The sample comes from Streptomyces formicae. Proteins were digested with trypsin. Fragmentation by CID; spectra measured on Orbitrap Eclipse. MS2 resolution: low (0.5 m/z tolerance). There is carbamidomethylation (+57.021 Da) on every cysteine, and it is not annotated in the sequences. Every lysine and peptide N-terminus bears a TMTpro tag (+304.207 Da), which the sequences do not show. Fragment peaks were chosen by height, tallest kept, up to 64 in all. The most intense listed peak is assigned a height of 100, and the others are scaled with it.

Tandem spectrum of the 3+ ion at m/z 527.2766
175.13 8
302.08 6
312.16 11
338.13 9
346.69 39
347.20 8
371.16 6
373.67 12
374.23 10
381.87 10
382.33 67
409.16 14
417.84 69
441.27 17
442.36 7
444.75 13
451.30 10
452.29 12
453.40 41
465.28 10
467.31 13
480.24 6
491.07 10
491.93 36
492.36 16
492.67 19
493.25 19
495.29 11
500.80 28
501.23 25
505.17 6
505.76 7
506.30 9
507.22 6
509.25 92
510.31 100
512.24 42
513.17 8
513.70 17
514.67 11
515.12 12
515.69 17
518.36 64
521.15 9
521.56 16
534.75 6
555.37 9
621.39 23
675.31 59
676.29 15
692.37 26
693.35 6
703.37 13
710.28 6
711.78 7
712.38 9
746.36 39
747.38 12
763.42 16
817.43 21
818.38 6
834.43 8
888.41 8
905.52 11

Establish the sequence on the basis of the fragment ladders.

Precursor (3+) at m/z 527.2766: neutral mass 1578.808 Da.

The y series is read from the C-terminus and starts from water plus a proton (19.018):
y1 175.13: +156.11 = R
y2 312.16: +137.03 = H
y3 441.27: +129.11 = E
y4 512.24: +70.97 = A
y5 675.31: +163.07 = Y
y6 746.36: +71.05 = A
y7 817.43: +71.07 = A
y8 888.41: +70.98 = A
Going from the last y ion to the whole peptide (MH+): 691.41 = unidentified residues

We read the b series from the N-terminus, starting from a proton (1.007):
b ion 621.39: +620.38 = a gap consistent with C(+57.02) + R, after taking off the terminal +304.21
b ion 692.37: +70.98 = A
b ion 763.42: +71.05 = A
b ion 834.43: +71.01 = A
b ion 905.52: +71.09 = A

Result: {620.38}AAAAYAEHR, incomplete where a mass is shown.

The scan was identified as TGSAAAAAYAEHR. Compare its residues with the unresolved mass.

620.38 Da is [+304.2071]-TGSA, whose residues add up to 620.345.
Its calculated mass is 1578.808 Da, and the precursor gives 1578.808.

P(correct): 0.99
Identified fragments: 175.13 -> y1, 312.16 -> y2, 346.69 -> b5 2+, 382.33 -> b6 2+, 409.16 -> y7 2+, 417.84 -> b7 2+, 441.27 -> y3, 442.36 -> y3 isotope, 453.40 -> b8 2+, 480.24 -> y9 2+, 512.24 -> y4, 513.17 -> y4 isotope, 515.69 -> y10 2+, 521.56 -> precursor-H2O 3+, 534.75 -> b9 2+, 621.39 -> b4, 675.31 -> y5, 676.29 -> y5 isotope, 692.37 -> b5, 693.35 -> b5 isotope, 703.37 -> b12 2+, 746.36 -> y6, 747.38 -> y6 isotope, 763.42 -> b6, 817.43 -> y7, 818.38 -> y7 isotope, 834.43 -> b7, 888.41 -> y8, 905.52 -> b8